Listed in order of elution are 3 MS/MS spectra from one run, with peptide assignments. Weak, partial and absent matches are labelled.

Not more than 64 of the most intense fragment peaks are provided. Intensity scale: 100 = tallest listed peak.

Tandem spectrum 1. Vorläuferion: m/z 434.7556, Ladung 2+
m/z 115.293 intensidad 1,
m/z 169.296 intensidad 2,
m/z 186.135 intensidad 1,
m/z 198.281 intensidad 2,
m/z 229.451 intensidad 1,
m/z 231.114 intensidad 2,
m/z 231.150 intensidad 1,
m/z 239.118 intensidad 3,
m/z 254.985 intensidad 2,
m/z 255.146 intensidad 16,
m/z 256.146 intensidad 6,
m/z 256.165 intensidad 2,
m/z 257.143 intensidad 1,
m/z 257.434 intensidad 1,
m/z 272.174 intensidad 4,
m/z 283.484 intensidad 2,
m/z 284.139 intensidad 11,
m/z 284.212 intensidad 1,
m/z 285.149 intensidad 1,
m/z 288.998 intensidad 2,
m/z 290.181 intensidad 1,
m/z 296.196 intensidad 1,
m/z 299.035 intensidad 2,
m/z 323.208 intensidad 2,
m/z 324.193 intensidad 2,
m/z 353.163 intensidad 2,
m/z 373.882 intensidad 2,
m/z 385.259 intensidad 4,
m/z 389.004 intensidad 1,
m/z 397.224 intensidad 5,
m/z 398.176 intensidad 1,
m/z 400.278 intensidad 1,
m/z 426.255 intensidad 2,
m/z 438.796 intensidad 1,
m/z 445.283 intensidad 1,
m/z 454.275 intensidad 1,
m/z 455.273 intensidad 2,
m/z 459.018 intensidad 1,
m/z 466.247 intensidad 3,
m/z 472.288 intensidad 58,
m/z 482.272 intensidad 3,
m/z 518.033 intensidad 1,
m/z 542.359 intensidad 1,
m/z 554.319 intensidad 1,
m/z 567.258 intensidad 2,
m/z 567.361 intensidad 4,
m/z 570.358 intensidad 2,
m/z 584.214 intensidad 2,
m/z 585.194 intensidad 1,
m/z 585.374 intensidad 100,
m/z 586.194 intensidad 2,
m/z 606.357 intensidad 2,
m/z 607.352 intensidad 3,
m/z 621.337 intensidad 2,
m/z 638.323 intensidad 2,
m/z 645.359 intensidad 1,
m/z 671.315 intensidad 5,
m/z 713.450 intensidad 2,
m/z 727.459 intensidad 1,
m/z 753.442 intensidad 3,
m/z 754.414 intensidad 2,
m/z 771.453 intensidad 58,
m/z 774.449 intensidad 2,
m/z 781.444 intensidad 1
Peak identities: y2-17 255.146; a2 256.146; y2 272.174; b2 284.139; y3 385.259; b3 397.224; y4-18 454.275; b4-18 466.247; y4 472.288; y5-18 567.361; y5 585.374; y6-18 753.442; y6 771.453
Peptide: PWISLPR
Conf.: good
Elemental formula: C42H65N11O9 | Error: -0.0 ppm | Observed mass: 867.497 Da

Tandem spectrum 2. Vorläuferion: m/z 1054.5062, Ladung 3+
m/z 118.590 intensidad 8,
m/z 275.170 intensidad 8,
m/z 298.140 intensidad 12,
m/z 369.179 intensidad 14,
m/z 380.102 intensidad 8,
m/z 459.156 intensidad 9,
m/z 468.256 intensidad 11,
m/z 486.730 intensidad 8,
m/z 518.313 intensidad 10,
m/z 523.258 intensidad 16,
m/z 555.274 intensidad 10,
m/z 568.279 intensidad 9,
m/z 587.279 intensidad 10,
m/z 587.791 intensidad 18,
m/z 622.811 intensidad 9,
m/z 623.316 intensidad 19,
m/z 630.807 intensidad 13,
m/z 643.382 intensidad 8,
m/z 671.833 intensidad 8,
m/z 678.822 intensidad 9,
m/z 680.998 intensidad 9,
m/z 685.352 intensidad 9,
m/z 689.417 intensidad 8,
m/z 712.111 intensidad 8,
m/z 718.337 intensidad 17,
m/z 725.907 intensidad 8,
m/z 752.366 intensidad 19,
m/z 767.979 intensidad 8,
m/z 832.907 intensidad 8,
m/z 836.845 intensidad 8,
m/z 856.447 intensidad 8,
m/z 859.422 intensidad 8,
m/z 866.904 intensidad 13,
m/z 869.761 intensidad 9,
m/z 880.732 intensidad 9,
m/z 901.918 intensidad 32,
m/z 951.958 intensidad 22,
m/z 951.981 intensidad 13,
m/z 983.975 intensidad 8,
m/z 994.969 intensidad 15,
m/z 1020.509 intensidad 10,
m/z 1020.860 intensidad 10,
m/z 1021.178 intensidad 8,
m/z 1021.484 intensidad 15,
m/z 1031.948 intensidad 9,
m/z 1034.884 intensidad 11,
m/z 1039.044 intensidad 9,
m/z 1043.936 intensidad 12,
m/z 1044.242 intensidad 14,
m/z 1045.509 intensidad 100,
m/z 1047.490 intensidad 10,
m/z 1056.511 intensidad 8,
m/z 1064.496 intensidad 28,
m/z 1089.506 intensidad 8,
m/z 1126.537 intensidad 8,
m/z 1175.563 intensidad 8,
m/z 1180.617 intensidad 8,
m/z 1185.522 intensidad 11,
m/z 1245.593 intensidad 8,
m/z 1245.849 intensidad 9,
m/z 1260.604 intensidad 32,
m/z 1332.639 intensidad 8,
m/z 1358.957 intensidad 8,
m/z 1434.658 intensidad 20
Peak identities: int. PEA 298.140; int. SPSP 369.179; y10^2+ 523.258; b6 568.279; y11^2+ 587.279; y12^2+ 630.807; y13-17^2+ 671.833; b8 752.366; y10 1045.509; b11-17 1047.490; b11 1064.496; y12 1260.604; y26-17^2+ 1332.639; b14 1434.658
Peptide: TPQPGSPSPNTPC(cam)LPEAAVSQPGSAVASDWR
Conf.: tentative
Observed mass: 3160.497 Da

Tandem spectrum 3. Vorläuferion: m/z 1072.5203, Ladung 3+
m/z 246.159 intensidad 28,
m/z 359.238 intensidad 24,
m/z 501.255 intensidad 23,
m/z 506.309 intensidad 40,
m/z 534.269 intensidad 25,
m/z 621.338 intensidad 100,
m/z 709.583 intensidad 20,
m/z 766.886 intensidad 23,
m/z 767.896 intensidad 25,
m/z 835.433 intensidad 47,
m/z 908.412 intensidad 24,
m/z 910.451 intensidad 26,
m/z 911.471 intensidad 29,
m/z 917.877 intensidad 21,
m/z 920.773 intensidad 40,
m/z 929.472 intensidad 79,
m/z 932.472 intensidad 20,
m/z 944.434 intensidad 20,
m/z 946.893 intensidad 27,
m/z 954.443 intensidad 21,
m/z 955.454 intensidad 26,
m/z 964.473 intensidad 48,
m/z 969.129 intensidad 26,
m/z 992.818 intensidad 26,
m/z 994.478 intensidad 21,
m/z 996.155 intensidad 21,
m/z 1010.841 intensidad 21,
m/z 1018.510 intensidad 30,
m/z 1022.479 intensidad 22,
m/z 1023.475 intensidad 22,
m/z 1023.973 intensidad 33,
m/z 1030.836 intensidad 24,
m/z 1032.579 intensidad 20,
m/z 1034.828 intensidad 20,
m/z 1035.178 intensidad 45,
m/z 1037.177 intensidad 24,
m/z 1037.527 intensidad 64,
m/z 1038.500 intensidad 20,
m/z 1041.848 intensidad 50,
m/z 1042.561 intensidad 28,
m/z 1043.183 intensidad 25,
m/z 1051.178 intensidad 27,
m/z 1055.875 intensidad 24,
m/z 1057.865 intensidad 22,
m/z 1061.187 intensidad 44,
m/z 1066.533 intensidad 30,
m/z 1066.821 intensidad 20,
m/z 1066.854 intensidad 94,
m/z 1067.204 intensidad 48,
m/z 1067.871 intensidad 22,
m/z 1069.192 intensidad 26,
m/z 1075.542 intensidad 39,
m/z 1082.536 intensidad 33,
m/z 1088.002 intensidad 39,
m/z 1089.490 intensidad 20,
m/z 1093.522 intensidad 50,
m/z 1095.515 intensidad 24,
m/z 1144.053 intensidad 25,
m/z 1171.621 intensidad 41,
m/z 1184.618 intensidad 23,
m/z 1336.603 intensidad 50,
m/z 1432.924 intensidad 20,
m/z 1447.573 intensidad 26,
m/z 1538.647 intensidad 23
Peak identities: y2 246.159; y3 359.238; y4 506.309; y5 621.338; y7 835.433; b8-18 911.471; b8 929.472; y16^2+ 944.434; y8 964.473; y18^2+ 1023.475; y18^2+ isotope 1023.973; y27^3+ 1034.828; b9 1042.561; precursor-18^3+ 1066.533; precursor-17^3+ 1066.854; y9 1093.522; y20^2+ 1144.053; y11 1336.603
Peptide: LVESLC(cam)QVLQSAGFFSIDQEEDVDFLAR
Conf.: good
Elemental formula: C142H219N35O48S | Error: -3.2 ppm | Observed mass: 3214.539 Da

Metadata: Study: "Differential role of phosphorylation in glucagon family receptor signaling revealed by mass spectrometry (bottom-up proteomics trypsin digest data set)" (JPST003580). organism=Homo sapiens. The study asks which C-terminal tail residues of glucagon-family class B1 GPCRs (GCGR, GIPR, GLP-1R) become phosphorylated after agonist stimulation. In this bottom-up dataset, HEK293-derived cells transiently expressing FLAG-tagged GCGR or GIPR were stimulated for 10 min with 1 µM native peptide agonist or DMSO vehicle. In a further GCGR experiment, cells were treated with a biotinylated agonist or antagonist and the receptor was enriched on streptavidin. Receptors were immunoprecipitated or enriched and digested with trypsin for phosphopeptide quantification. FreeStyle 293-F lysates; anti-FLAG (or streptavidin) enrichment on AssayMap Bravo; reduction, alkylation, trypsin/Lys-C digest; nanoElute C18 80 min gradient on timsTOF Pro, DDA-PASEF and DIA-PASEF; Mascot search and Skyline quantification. Sample conditions: strain: FreeStyle 293-F; material: cells; treatment: glucagon (1-29); dose: 1 µM; time: 10 min. The proteins underwent trypsin digestion.